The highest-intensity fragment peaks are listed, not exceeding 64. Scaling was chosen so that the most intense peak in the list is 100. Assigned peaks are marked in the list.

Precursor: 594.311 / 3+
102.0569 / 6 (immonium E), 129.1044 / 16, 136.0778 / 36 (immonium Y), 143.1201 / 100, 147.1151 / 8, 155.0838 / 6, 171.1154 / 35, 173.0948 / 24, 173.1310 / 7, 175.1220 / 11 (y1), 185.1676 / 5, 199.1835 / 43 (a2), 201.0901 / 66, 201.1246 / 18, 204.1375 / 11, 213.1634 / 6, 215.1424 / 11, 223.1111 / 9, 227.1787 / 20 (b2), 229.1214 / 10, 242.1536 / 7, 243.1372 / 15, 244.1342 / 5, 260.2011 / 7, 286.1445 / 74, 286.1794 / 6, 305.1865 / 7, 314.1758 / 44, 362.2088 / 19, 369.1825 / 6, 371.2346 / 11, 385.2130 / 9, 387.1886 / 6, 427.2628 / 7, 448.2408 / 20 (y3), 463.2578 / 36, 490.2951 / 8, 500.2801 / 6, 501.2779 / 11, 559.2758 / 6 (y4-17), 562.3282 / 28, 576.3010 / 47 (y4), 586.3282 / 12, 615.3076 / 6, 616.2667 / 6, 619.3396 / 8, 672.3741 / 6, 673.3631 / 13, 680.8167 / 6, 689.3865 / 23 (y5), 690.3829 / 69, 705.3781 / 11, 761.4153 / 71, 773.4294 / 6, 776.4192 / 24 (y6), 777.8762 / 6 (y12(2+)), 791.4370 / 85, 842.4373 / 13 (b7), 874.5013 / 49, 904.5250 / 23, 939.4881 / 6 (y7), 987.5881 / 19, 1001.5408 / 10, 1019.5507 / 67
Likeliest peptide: LLDKQEDYSLQC(+57.02)LR, probability 99%
Formula: C76H125N21O26S
Matched intensity: 19%
Bond coverage: 7 of 13
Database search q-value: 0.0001
Precursor neutral mass: 1779.911 Da
Residues whose order the peaks leave open: D3-D7, C12-L13

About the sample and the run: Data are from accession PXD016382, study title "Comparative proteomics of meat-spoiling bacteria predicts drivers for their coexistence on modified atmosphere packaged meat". Experimental condition: material: bacterial cells; medium: meat simulation medium; time: exponential growth phase. Digestion of the proteins employed trypsin. Instrument = Q Exactive HF-X; fragmentation = HCD.